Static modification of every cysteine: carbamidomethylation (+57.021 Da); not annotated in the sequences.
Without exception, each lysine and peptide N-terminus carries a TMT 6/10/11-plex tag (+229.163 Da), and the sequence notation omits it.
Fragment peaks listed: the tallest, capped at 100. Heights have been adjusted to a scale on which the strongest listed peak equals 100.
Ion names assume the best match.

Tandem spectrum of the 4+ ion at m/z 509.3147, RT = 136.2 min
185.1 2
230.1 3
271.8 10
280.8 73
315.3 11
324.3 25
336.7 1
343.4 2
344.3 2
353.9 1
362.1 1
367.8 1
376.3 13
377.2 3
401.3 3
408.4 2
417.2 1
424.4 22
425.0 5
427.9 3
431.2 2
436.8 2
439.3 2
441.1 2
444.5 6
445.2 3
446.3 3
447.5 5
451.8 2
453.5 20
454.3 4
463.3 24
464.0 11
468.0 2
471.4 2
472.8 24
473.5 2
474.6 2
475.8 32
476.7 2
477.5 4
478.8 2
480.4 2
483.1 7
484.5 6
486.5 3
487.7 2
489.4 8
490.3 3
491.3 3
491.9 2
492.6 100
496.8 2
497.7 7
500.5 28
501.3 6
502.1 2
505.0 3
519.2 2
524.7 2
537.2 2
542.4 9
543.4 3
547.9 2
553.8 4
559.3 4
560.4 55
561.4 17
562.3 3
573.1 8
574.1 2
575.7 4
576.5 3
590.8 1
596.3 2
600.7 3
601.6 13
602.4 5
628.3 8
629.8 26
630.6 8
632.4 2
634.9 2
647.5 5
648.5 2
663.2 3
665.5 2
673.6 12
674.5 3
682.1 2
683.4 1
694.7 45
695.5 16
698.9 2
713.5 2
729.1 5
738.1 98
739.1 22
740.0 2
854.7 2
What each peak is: y3++ at 280.8, y4++ at 324.3, y1 at 376.3, b3++ at 424.4, y2 at 463.3, b4++ at 472.8, y3-H2O at 542.4, y3 at 560.4, y3 M+1 at 561.4, b6++ at 573.1, b7++ at 601.6, y4 at 647.5, y4 M+1 at 648.5, b8++ at 694.7, b9++ at 738.1
Putative peptide: FKIPSLGWSPSK
Match confidence: 99%
Also possible: none in contention
Formula: C89[13C]12H159N18[15N]3O22 | Calculated mass: 2033.2282 Da | Mass error: +0.7 ppm | Backbone bonds with an ion: 8 of 11 | Taxon: Homo sapiens

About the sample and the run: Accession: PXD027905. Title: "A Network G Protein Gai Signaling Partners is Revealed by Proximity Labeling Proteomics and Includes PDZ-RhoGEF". Species sampled: Homo sapiens. The digestion used trypsin. MS/MS on Orbitrap Fusion, fragmentation by CID. MS2 resolution: low (0.5 m/z tolerance).